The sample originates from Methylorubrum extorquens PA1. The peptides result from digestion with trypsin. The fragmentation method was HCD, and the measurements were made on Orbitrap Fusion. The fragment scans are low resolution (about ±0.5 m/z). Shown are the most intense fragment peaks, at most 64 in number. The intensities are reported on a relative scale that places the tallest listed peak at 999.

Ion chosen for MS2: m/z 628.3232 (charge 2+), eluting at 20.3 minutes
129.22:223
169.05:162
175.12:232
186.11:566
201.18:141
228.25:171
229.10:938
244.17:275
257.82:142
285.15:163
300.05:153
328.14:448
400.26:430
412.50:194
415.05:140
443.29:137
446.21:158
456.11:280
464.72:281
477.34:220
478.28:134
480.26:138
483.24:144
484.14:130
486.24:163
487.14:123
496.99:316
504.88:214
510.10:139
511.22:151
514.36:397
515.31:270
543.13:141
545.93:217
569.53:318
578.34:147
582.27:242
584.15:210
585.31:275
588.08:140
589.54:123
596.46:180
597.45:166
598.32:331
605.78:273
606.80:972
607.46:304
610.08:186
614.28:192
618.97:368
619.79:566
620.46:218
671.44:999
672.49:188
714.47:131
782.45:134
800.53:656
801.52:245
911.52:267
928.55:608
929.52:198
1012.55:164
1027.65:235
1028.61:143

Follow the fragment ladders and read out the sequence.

With a charge of 2+, the precursor at m/z 628.3232 amounts to 1254.632 Da as a neutral molecule.

Reading from the C-terminal end, the y series starts at water plus a proton (19.018):
y2 244.17: +225.15 = a gap (could be K/Q + P, in either order)
y3 400.26: +156.09 = R
y4 515.31: +115.05 = D
y5 614.28: +98.97 = V
y6 671.44: +57.16 = G
y7 800.53: +129.09 = E
y8 928.55: +128.02 = K/Q
y9 1027.65: +99.10 = V
From the last y ion to the whole peptide (MH+): 227.99 = a gap (could be D + L/I, or E + V, or M + P, or N + N, in either order)

The b-ion series, read from the N-terminus, with a start of 1.007 (one proton):
b2 229.10: +228.09 = a gap (could be D + L/I, or E + V, or M + P, or N + N, in either order)
b3 328.14: +99.04 = V
b5 585.31: +257.17 = a gap (could be A + W, or C(+57.02) + P, or E + K/Q, or R + T, in either order)
b 1012.55: +427.24 = an unread stretch
(MH+ - H2O) less the final b ion: 225.08 = a gap (could be K/Q + P, in either order)

Together the steps give <228.09>V(K/Q)EGVDR<225.15>, with each open stretch written as its mass.

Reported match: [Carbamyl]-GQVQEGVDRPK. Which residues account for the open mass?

[Carbamyl]-GQ accounts for the 228.09 gap (calc. 228.086).
PK accounts for the 225.15 gap (calc. 225.148).
Calculated mass 1254.632 Da; observed 1254.632 Da.

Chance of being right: 90%
Peak labels: a2+ at 201.18, b2+ at 229.10, y2+ at 244.17, b3+ at 328.14, y3+ at 400.26, y8++ at 464.72, y9++ at 514.36, y4+ at 515.31, y10++ at 578.34, b5+ at 585.31, y5+ at 614.28, prec-H2O++ at 619.79, y6+ at 671.44, y6+ 13C at 672.49, y7-H2O+ at 782.45, y7+ at 800.53, y7+ 13C at 801.52, y8-NH3+ at 911.52, y8+ at 928.55, y8+ 13C at 929.52, b9+ at 1012.55, y9+ at 1027.65, y9+ 13C at 1028.61